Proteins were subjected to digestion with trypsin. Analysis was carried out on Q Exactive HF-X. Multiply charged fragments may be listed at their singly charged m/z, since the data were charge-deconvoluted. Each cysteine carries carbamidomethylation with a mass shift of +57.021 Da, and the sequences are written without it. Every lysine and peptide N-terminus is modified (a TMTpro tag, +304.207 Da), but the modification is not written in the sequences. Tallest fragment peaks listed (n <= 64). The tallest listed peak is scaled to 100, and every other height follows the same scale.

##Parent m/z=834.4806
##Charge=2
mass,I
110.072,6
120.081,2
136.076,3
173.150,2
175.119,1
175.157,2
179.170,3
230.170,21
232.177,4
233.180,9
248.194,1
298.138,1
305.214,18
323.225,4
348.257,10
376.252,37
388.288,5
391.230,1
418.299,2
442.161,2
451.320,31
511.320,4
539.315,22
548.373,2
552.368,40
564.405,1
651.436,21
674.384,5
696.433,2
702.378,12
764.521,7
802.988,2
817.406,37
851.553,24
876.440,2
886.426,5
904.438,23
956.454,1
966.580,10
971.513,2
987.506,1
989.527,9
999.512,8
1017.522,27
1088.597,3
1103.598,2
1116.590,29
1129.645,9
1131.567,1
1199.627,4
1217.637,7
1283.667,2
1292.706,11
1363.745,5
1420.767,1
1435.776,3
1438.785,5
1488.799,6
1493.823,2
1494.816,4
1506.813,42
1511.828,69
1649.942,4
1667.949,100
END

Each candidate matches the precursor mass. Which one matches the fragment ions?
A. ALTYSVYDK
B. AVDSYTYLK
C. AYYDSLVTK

C; AYYDSLVTK. Matched b and y ions: 4 for A, 5 for B and 16 for C.

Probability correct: 99%
Fragment ions:
y1	451.320
y2	552.368
y3	651.436
y4	764.521
y5	851.553
y6	966.580
y7	1129.645
y8	1292.706
b1	376.252
b2	539.315
b3	702.378
b4	817.406
b5	904.438
b6	1017.522
b7	1116.590
b8	1217.637
b5-18	886.426
b6-18	999.512
b8-18	1199.627
a1	348.257
a2	511.320
a3	674.384
a5	876.440
a6	989.527
a7	1088.597
p	1667.949
int. YYD	442.161
Y immonium	136.076
tag ion	305.214